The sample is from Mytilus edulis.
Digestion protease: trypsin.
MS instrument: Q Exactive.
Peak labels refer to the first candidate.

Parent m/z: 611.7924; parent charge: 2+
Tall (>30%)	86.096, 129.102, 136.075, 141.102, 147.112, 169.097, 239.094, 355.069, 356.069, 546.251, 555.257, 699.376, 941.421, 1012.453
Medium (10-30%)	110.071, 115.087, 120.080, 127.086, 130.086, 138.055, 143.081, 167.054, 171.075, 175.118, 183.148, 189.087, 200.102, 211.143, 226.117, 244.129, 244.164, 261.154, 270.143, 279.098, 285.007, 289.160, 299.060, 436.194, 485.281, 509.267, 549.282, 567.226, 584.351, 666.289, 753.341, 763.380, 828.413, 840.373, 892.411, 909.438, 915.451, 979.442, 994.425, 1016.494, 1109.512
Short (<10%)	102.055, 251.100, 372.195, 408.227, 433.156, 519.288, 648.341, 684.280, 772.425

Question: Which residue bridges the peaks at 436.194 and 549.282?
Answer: Observed 113.088, residue mass 113.084, matched to leucine or isoleucine (L/I).

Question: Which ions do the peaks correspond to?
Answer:
y1	175.118
y3	289.160
y4	436.194
y5	549.282
y6	648.341
y7	763.380
y8	892.411
y9	979.442
b2	143.081
b3	244.129
y4-CH4SO	372.195
y5-CH4SO	485.281
y6-CH4SO	584.351
y7-CH4SO	699.376
y8-CH4SO	828.413
y9-CH4SO	915.451
y10-CH4SO	1016.494
b3-H2O	226.117
a2	115.087
internal TSED	433.156
L/I immonium	86.096
E immonium	102.055

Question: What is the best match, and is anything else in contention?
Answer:
1. AATSEDVLM[+15.9949]GGR (confidence 99%)
Another precursor seems to contribute: IPATSDETFNK (2+), giving y1 147.112, b2 211.143, y2 261.154, y4 509.267, y6 753.341, y7 840.373, y8 941.421, y9 1012.453